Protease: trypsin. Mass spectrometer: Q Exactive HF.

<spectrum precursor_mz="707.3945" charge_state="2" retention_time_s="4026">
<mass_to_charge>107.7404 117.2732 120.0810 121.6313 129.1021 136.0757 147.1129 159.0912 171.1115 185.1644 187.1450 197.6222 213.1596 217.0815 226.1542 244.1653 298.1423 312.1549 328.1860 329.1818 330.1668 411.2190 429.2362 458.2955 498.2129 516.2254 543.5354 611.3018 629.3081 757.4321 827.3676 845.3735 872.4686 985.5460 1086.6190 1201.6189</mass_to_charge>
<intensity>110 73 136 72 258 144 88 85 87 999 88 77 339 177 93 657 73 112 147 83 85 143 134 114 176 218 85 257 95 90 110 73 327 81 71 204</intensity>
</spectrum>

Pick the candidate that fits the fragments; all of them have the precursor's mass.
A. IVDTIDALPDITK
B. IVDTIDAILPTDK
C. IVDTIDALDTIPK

C, sequence IVDTIDALDTIPK. How many b and y ions match? 9 for A, 9 for B and 11 for C.

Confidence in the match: very high
Peak identities: y1 = 147.1129, y2 = 244.1653, y4 = 458.2955, y7 = 757.4321, y8 = 872.4686, y9 = 985.5460, y10 = 1086.6190, y11 = 1201.6189, b2 = 213.1596, b3 = 328.1860, b4 = 429.2362, y1-H2O = 129.1021, y2-H2O = 226.1542, b4-H2O = 411.2190, a2 = 185.1644, int. DT = 217.0815, int. DTI-H2O = 312.1549, int. DTI = 330.1668